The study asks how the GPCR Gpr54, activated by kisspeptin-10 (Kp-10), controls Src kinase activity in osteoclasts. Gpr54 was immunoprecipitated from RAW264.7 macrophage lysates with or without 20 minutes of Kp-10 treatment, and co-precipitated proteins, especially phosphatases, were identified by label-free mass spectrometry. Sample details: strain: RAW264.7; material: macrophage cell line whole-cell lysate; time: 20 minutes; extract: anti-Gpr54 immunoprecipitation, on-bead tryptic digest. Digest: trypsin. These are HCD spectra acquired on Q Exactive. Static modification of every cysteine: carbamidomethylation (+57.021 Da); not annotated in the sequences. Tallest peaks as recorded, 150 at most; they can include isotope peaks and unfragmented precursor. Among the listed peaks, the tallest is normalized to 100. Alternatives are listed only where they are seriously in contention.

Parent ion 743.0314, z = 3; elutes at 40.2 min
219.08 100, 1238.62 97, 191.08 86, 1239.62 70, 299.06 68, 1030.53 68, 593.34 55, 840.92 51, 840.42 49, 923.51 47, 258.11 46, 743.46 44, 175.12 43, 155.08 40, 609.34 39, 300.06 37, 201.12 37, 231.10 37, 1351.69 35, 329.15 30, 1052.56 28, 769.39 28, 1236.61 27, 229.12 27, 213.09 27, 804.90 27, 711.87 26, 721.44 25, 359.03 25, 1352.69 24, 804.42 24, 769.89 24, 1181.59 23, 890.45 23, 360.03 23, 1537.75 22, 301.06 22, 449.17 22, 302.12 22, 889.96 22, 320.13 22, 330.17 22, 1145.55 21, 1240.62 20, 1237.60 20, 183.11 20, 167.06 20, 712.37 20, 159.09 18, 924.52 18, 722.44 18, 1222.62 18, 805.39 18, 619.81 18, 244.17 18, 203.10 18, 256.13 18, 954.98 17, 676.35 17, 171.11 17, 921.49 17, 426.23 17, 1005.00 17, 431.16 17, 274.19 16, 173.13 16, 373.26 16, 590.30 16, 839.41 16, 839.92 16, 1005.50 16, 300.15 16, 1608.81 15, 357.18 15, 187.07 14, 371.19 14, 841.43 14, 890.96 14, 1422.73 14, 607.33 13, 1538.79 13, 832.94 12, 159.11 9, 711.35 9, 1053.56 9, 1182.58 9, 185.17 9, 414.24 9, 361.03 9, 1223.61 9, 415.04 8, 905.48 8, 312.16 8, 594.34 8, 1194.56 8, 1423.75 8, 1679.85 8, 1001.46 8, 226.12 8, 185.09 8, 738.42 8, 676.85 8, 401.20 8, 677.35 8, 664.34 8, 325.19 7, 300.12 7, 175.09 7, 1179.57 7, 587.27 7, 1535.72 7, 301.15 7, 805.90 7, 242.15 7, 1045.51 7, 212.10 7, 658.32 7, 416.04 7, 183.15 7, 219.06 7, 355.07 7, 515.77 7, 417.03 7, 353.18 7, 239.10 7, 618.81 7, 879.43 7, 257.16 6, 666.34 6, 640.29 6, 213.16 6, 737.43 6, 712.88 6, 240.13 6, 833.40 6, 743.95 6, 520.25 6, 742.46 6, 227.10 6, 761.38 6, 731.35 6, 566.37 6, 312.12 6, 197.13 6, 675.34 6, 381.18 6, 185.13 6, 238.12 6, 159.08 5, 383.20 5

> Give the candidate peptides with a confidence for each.
1. M(+15.99)ATEVAADALGEEW(+15.99)KGYVVR: 90%

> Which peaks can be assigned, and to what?
b2-CH4SO (155.08) | AD-CO internal (159.08) | immonium W (159.09) | VA internal (171.11) | y1 (175.12) | AL internal (185.13) | AD internal (187.07) | a2 (191.08) | EV-CO internal (201.12) | TE-CO internal (203.10) | TE-H2O internal (213.09) | b2 (219.08) | EV internal (229.12) | TE internal (231.10) | VAA internal (242.15) | b3-CH4SO (256.13) | y2-NH3 (257.16) | AAD internal (258.11) | y2 (274.19) | EVA internal (300.15) | b3-H2O (302.12) | TEV-H2O internal (312.16) | b3 (320.13) | AADA internal (329.15) | TEV internal (330.17) | VAAD internal (357.18) | EVAA internal (371.19) | y3 (373.26) | ATEV internal (401.20) | b4-H2O (431.16) | b4 (449.17) | y5 (593.34) | y5 iso1 (594.34) | y10²⁺ (619.81) | y11²⁺ (676.35) | y11²⁺ iso1 (676.85) | y11²⁺ iso2 (677.35) | y12²⁺ (711.87) | y12²⁺ iso1 (712.37) | y6 (721.44) | y6 iso1 (722.44) | y13²⁺ (769.39) | y13²⁺ iso1 (769.89) | y14²⁺ (804.90) | y15²⁺ (840.42) | y15²⁺ iso1 (840.92) | y15²⁺ iso2 (841.43) | y16²⁺ (889.96) | y7 (923.51) | y7 iso1 (924.52) | y18²⁺ (1005.00) | y18²⁺ iso1 (1005.50) | y8 (1052.56) | y8 iso1 (1053.56) | y9 (1181.59) | y10 (1238.62) | y10 iso1 (1239.62) | y10 iso2 (1240.62) | y11 (1351.69) | y11 iso1 (1352.69) | y12 (1422.73) | y13 (1537.75) | y14 (1608.81) | y15 (1679.85)